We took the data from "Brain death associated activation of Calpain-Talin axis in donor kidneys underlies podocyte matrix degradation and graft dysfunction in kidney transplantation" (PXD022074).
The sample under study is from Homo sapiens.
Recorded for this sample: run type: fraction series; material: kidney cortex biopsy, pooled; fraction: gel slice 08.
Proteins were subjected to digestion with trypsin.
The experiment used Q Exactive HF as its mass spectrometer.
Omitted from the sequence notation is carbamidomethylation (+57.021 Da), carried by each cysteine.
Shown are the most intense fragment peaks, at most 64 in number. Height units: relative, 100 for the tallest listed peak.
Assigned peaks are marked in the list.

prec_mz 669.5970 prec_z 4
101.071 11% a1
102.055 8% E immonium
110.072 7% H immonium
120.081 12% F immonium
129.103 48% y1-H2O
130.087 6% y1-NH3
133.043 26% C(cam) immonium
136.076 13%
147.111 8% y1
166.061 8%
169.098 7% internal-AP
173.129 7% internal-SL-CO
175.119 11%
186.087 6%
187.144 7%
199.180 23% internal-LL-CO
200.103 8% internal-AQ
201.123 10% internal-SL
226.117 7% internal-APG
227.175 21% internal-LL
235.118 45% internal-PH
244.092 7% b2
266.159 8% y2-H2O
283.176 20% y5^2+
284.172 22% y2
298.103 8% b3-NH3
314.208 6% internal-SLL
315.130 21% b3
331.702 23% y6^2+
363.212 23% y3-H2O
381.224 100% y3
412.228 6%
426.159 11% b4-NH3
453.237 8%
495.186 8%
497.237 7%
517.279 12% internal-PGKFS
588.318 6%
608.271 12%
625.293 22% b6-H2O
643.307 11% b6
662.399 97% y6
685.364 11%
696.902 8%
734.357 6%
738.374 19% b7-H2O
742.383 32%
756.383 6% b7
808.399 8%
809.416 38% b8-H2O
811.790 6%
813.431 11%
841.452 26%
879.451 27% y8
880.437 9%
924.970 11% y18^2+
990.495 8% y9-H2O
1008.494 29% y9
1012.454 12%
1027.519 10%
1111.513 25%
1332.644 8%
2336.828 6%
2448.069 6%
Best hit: QDAQSLLAPGKFSPAGVEGCPALPHK
Posterior probability: 90%
Share of listed intensity explained: 74%
Backbone bonds with an ion: 12 of 25
Measured neutral mass: 2674.359 Da
Order taken from the database: Q1-D2, Q4-L6, P9-V17, G19-C20, A22-L23